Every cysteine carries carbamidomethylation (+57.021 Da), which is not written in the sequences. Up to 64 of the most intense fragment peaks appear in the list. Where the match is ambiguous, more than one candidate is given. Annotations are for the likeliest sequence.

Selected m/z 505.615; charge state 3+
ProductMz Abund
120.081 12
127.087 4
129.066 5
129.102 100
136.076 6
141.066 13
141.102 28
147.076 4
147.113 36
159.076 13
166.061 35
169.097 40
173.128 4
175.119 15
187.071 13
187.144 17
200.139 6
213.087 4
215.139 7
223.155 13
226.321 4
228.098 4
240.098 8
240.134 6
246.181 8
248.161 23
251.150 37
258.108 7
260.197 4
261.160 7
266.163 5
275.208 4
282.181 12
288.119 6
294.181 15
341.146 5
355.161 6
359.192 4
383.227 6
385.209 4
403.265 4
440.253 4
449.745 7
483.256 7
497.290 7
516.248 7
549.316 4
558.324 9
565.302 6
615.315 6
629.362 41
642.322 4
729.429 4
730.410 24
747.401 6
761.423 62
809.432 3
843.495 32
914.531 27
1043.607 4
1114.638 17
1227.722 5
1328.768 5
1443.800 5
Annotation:
  129.102 y1-H2O
  147.113 y1
  1114.638 y9
  294.181 y2
  159.076 a2
  187.071 b2
  120.081 immonium F
  449.745 y7-NH3^2+
  288.119 b3
  1227.722 y10
  1328.768 y11
  1443.800 y12
  1043.607 y8
First choice: ADTIAKNELHKFK
Confidence in the match: 99%
Not ruled out: none found
Mods: none
Formula: C68H111N19O20
Calculated mass: 1513.8253 Da
Bond coverage: 7 of 12
From protein: Septin-11 (Septin11, B3GNI6)
Residues: 185-197
Taxon: Rattus norvegicus

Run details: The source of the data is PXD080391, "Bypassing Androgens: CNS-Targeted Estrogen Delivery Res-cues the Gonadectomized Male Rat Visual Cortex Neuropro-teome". organism=Rattus norvegicus. Sample details: strain: Brown Norway; material: visual cortex; treatment: orchiectomy. The sample was digested using trypsin. These spectra were measured on Orbitrap Exploris 480.